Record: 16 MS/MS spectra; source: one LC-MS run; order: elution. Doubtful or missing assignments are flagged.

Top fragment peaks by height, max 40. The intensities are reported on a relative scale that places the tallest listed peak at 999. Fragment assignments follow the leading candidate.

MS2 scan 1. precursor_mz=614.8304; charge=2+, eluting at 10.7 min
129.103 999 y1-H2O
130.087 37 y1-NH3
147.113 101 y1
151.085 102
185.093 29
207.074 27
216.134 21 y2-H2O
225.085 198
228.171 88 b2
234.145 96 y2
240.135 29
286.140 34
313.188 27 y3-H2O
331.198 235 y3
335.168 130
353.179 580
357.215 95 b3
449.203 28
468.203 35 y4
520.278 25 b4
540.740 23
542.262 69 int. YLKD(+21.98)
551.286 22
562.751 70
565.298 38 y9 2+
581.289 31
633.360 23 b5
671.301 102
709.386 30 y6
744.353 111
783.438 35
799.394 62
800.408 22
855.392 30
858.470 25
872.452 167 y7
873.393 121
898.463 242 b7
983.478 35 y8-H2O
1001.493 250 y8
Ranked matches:
1. VKEYLKDPSK plus a sodium ion in place of a proton (+21.982 Da), site not determined 90%
Neutral mass: 1227.646 Da

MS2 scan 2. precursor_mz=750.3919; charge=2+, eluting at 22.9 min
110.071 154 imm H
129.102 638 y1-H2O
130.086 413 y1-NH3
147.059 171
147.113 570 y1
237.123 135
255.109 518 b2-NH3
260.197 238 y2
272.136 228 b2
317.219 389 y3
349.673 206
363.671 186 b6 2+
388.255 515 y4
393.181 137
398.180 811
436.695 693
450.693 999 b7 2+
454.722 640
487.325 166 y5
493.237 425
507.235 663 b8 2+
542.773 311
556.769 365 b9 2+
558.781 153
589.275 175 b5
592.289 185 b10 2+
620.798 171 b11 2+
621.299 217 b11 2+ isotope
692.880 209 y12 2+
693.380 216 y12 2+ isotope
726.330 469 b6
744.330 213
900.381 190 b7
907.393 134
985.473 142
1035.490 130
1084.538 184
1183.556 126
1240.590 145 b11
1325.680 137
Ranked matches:
1. DRPYGHC(+71.04)LVAGLK 90%
Formula: C66H106N20O18S; Neutral mass: 1498.769 Da

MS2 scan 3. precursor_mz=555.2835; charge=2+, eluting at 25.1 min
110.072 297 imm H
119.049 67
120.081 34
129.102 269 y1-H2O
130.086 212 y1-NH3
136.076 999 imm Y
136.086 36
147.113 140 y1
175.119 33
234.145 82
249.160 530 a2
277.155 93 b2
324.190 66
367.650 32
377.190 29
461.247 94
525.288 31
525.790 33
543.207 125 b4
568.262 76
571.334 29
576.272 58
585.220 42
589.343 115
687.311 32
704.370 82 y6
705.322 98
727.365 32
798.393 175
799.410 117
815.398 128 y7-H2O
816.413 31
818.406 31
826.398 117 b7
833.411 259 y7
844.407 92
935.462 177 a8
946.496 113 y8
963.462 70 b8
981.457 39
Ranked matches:
1. YLEDVIAHK with a sodium ion in place of a proton (+21.982 Da) (unlocalised) 90%
Neutral mass: 1108.552 Da

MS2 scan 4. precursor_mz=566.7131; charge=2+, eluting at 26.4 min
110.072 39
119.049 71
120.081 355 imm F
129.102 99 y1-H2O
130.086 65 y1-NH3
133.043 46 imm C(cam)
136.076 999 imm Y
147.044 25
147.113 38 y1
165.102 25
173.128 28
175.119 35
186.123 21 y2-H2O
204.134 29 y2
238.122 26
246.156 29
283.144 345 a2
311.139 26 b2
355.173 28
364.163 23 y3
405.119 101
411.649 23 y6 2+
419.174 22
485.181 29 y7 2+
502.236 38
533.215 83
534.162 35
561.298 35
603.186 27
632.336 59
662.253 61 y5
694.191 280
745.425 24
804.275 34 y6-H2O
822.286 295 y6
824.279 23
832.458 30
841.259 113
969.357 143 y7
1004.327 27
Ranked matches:
1. YFC(+57.02)EFC(+57.02)GK, carrying a sodium ion in place of a proton (+21.982 Da) at an undetermined site 90%
Neutral mass: 1131.412 Da

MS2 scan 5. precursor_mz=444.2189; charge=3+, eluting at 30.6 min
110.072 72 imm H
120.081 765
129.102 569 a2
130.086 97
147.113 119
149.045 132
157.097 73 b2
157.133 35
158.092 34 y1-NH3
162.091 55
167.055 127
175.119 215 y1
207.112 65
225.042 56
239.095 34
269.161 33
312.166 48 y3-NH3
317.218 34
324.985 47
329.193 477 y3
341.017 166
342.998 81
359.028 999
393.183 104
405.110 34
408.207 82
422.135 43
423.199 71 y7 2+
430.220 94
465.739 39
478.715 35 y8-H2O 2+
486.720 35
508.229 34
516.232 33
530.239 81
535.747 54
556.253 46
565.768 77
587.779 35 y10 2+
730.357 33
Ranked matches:
1. GVVTEIIHDPGR plus a calcium ion in place of two protons (+37.947 Da), site not determined 35%
2. anything else 65%
Neutral mass: 1329.635 Da

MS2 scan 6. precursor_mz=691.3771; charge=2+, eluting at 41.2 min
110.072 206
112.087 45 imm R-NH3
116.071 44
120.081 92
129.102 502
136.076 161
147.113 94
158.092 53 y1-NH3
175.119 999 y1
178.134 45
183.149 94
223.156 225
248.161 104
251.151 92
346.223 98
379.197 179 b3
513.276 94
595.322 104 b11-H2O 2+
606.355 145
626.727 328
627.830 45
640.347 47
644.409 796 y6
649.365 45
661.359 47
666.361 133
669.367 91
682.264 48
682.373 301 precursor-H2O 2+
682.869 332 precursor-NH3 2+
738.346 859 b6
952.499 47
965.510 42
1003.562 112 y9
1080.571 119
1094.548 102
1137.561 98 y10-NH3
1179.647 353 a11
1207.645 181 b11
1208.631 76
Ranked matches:
1. KVEMLDGVTIVR with a sodium ion in place of a proton (+21.982 Da) (unlocalised) 40%
2. anything else 60%
Neutral mass: 1380.740 Da

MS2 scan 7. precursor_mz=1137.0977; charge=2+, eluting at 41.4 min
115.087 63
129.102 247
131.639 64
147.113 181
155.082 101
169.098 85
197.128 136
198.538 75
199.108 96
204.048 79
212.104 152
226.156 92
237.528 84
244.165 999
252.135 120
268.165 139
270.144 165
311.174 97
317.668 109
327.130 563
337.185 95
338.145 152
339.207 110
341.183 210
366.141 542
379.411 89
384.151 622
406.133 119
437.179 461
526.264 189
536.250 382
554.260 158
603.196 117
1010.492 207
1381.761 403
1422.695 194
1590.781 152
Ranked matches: unknown
Neutral mass: 2272.181 Da

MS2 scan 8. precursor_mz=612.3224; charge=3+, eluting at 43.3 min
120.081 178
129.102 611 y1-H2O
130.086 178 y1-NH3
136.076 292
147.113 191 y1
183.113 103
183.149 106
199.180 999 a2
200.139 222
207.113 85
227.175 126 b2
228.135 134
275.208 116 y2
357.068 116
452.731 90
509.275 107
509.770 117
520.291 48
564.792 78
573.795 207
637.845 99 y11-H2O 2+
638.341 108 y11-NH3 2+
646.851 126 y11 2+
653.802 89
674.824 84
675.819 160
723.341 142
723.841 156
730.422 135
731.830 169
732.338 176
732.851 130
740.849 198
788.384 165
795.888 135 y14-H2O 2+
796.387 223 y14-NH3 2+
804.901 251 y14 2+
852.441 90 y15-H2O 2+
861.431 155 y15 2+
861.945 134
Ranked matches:
1. IINSDEIQSVVNPIKK and a calcium ion in place of two protons (+37.947 Da), position not fixed by the fragments 40%
2. anything else 60%
Neutral mass: 1833.945 Da

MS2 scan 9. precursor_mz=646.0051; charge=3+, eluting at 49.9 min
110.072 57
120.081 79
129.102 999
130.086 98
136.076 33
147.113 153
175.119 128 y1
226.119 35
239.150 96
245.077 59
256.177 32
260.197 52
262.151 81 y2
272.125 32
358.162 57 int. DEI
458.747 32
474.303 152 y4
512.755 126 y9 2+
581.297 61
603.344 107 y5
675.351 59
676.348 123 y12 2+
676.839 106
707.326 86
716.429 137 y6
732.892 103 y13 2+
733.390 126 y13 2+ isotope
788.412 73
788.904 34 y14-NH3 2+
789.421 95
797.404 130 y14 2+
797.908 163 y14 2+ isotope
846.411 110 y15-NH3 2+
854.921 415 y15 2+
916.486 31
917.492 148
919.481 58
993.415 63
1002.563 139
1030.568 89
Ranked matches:
1. VKDEIVLDGNDIELVSR and a sodium ion in place of a proton (+21.982 Da), position not fixed by the fragments 90%
Neutral mass: 1934.993 Da

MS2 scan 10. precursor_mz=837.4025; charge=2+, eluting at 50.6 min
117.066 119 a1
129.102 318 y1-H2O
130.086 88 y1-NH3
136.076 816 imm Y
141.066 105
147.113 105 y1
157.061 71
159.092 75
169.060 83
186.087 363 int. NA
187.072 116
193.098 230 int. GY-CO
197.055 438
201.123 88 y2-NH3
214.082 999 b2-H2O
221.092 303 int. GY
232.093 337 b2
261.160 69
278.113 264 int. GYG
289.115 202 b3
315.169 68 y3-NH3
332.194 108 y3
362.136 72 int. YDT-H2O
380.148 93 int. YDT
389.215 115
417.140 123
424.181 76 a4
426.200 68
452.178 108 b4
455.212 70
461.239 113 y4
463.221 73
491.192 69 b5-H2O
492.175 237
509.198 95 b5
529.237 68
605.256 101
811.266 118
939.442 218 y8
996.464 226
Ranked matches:
1. (+57.02)-SSGYGLIYDTVENAK 65%
2. anything else 35%
Neutral mass: 1672.790 Da

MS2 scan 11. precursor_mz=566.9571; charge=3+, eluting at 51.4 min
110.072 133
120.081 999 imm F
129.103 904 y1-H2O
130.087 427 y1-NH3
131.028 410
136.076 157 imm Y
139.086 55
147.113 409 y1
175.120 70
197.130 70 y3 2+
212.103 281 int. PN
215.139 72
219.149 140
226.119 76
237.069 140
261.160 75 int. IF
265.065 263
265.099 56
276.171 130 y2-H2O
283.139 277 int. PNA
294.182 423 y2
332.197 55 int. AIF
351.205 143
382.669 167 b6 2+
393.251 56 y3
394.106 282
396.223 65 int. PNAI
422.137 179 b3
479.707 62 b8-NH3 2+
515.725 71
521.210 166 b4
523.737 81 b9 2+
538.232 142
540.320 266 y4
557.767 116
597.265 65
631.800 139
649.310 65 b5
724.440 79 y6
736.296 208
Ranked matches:
1. M(+15.99)YE(-18.01)VKDPNAIFVFK 85%
2. anything else 15%
Formula: C81H119N17O21S; Neutral mass: 1697.849 Da

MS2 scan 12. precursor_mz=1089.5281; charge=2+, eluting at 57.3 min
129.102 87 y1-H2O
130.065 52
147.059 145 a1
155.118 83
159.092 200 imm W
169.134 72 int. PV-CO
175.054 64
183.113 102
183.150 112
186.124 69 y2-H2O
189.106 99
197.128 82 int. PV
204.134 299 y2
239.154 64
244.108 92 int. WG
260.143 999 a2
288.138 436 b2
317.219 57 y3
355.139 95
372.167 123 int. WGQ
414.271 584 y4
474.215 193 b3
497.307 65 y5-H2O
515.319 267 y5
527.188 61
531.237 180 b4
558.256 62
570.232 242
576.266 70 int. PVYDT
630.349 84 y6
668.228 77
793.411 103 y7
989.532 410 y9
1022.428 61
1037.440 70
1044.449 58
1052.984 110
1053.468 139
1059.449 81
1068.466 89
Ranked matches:
1. C(+71.04)IWGQGDGSTIPVYDTPIGK 75%
2. anything else 25%
Neutral mass: 2177.042 Da

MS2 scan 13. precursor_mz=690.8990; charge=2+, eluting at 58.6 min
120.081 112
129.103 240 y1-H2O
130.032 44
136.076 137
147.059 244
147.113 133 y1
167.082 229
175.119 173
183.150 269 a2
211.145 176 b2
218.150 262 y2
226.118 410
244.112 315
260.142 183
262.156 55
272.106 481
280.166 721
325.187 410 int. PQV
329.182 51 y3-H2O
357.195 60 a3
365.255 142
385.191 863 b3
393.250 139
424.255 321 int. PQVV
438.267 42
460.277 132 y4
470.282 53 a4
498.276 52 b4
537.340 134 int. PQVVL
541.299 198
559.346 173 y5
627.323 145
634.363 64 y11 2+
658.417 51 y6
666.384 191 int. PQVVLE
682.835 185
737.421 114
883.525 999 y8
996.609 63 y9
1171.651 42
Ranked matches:
1. LPC(+71.04)IPQVVLEAK 90%
Formula: C63H109N15O17S; Neutral mass: 1379.783 Da

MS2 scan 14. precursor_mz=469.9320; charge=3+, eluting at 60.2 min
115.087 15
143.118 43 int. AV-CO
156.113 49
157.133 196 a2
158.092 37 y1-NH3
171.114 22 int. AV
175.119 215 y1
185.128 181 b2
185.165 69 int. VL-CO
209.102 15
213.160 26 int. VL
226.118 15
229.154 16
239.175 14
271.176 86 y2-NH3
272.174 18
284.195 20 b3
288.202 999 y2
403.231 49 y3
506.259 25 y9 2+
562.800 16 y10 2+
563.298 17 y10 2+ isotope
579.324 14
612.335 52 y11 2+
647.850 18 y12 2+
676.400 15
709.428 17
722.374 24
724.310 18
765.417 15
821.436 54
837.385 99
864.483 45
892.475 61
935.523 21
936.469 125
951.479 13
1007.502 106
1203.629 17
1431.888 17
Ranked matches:
1. IAVLVGTITDDLR and a sodium ion in place of a proton (+21.982 Da), position not fixed by the fragments 90%
Neutral mass: 1406.774 Da

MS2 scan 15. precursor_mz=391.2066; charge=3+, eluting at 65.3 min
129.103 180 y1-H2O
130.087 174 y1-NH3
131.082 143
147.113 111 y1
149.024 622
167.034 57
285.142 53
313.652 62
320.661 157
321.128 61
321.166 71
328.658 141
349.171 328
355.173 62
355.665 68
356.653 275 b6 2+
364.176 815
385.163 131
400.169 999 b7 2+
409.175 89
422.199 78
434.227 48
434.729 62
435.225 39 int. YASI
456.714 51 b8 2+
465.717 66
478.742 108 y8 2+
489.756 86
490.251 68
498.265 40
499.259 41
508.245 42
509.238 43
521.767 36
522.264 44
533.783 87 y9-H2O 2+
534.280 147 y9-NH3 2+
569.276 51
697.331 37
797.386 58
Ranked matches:
1. SKM(+15.99)S(+27.99)YASILK 50%
2. S(+27.99)KM(+15.99)SYASILK 10%
3. SKM(+15.99)SYAS(+27.99)ILK 10%
4. KSKHSDVNEK 10%
5. anything else 20%
Neutral mass: 1170.598 Da

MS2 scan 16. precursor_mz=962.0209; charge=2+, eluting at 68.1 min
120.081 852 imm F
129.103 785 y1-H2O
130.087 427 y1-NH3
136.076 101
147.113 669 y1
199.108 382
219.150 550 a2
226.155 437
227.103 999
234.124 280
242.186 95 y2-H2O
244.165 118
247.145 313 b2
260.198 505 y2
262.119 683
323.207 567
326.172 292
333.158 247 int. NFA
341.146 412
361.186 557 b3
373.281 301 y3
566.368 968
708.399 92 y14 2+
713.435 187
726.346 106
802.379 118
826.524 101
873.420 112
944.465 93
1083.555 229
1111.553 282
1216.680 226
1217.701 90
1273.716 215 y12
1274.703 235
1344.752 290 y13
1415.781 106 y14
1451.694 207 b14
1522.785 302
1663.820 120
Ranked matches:
1. VFNFAAGPATLPENVLLK + a sodium ion in place of a proton (+21.982 Da) (site open) 90%
Neutral mass: 1922.027 Da

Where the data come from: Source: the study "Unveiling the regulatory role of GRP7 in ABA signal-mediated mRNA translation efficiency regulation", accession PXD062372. Species of origin: Arabidopsis thaliana. The sample: material: seedlings, 3 days old; strain: Col-0; genotype: pACTIN2::FLAG-eL18y transgenic; extract: anti-FLAG immunoprecipitate; method: in-gel digest, nanoLC-MS/MS Q Exactive. The protease here was trypsin. Ions fragmented via HCD.